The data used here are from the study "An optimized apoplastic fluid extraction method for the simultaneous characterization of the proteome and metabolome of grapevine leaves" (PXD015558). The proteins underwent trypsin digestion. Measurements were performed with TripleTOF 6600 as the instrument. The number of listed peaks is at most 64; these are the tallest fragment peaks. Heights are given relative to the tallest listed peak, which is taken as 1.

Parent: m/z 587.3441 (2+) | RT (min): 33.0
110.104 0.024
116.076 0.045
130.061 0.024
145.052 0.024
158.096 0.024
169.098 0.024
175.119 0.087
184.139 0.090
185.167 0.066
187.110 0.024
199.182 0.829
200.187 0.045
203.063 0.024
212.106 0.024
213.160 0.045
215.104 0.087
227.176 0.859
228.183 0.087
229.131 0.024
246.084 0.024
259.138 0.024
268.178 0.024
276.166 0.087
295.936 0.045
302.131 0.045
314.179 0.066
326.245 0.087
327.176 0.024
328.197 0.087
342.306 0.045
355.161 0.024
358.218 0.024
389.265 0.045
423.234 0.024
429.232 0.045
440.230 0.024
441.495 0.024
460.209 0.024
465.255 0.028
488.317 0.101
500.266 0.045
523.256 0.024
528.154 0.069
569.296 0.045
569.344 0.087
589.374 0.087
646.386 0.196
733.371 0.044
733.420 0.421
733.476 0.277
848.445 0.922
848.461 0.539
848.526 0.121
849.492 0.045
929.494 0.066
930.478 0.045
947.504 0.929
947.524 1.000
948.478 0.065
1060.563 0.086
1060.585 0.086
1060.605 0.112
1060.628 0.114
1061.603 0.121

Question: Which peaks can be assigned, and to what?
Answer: 175.12 (y1) | 276.17 (y2) | 488.32 (y4) | 589.37 (y5) | 646.39 (y6) | 733.42 (y7) | 848.45 (y8) | 947.52 (y9) | 1060.61 (y10) | 227.18 (b2) | 326.25 (b3) | 158.10 (y1-NH3) | 259.14 (y2-NH3) | 358.22 (y7-H2O(2+)) | 929.49 (y9-H2O) | 930.48 (y9-NH3) | 465.26 (y9-H2O(2+)) | 199.18 (a2) | 185.17 (internal LV-CO) | 187.11 (internal VD-CO) | 203.06 (internal DS) | 213.16 (internal LV) | 215.10 (internal VD) | 302.13 (internal VDS) | 200.19 (a2+i) | 228.18 (b2+i) | 1061.60 (y10+i)

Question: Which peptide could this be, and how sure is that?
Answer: ILVDSGTVITR [very high, 99%]